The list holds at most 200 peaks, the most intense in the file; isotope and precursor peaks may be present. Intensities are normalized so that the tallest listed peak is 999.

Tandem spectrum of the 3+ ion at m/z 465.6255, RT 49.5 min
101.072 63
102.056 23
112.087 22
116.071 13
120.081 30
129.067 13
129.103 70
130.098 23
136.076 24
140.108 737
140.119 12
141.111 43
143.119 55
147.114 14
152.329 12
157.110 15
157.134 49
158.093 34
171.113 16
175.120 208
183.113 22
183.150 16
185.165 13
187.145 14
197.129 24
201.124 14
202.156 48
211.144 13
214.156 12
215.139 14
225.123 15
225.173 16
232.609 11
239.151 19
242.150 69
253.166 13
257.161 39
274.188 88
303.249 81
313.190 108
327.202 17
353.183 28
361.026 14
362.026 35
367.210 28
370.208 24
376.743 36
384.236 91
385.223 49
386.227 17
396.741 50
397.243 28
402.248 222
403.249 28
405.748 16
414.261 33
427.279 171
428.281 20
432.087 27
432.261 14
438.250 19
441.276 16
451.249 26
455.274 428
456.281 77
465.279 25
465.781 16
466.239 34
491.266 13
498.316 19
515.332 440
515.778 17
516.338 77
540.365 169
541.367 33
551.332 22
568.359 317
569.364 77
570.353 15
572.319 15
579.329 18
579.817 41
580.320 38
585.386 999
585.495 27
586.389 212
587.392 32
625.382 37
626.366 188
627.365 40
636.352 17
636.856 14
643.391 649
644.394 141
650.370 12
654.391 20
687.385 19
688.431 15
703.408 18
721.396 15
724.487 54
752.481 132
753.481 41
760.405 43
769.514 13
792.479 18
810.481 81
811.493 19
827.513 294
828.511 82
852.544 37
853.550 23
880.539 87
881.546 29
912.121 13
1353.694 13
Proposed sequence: RINALK(prop)QLQVR [fairly high]
Monoisotopic mass: 1393.8518 Da | Mass error: +2.1 ppm | Explained intensity: 59% | Backbone bonds with an ion: 8 of 10 | Species: Homo sapiens | Observed mass: 1393.855 Da
Fragment matches: y5 (643.391), y4 (515.332), b4 (455.274), b5 (568.359), y6 (827.513), y3 (402.248), y1 (175.120), y5-NH3 (626.366), a4 (427.279), a5 (540.365), y5 M+1 (644.394), b6 (752.481), internal K(prop)Q (313.190), b3 (384.236), y2 (274.188), b7 (880.539), y6 M+1 (828.511), y6-NH3 (810.481), y4 M+1 (516.338), b5 M+1 (569.364), b4 M+1 (456.281), internal QL (242.150), imm(Q) (101.072), a6 (724.487), y3-NH3 (385.223), b6 M+1 (753.481), y5-NH3 M+1 (627.365), y2-NH3 (257.161), a7 (852.544), b6++ (376.743), y1-NH3 (158.093), y6++ (414.261), a5 M+1 (541.367), b7 M+1 (881.546), y3 M+1 (403.249), b3-NH3 (367.210), internal QLQ (370.208), a7 M+1 (853.550), imm(R-NH3) (112.087), b5-NH3 (551.332), a4 M+1 (428.281), b4-NH3 (438.250), y3-NH3 M+1 (386.227), y6-NH3++ (405.748), y1-H2O (157.110), b7-NH3++ (432.261), b2-NH3 (253.166), internal QL-CO (214.156)

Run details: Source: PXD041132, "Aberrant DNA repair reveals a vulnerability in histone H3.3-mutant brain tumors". Organism(s): Homo sapiens. Sample conditions: strain: U2OS; material: cells (histone gel bands from total extract). Digestion was done with trypsin. These are HCD spectra acquired on Q Exactive HF.